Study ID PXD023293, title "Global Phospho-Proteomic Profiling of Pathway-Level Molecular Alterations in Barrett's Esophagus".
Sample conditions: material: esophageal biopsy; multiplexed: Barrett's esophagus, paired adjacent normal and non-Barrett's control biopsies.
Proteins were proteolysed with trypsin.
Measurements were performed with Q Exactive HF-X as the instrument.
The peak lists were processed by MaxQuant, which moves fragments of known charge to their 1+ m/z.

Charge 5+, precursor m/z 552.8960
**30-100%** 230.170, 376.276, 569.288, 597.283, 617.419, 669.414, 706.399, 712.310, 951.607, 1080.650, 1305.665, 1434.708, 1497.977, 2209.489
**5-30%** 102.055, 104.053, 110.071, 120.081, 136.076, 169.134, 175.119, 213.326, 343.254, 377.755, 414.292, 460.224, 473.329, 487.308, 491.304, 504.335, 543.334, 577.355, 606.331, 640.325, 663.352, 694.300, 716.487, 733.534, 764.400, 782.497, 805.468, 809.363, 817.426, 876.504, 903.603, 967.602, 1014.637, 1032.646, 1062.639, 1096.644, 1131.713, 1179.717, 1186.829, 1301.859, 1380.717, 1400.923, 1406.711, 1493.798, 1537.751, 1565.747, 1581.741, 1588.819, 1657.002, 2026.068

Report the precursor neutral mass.
A neutral mass of 2759.444 Da follows from (m/z − 1.00728) × 5.

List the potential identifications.
[+229.1629]-LAEQAERYDEM[+15.9949]VESMK[+229.1629]K[+229.1629]
Chance of being right: 99%

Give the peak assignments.
1434.708 (b10); 230.170 (tag ion); 376.276 (y1); 1305.665 (b9); 1080.650 (y5); 951.607 (y4); 1406.711 (a10); 102.055 (imm. E); 1581.741 (b11); 414.292 (b2); 543.334 (b3); 1179.717 (y6); 343.254 (b1); 136.076 (imm. Y); 1062.639 (y5-H2O); 104.053 (imm. M); 733.534 (y2); 2026.068 (y13-CH4SO)

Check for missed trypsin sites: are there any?
Cleavage was missed after R7 and K16, for a total of 2.

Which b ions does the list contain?
b1, b2, b3, b9, b10 and b11.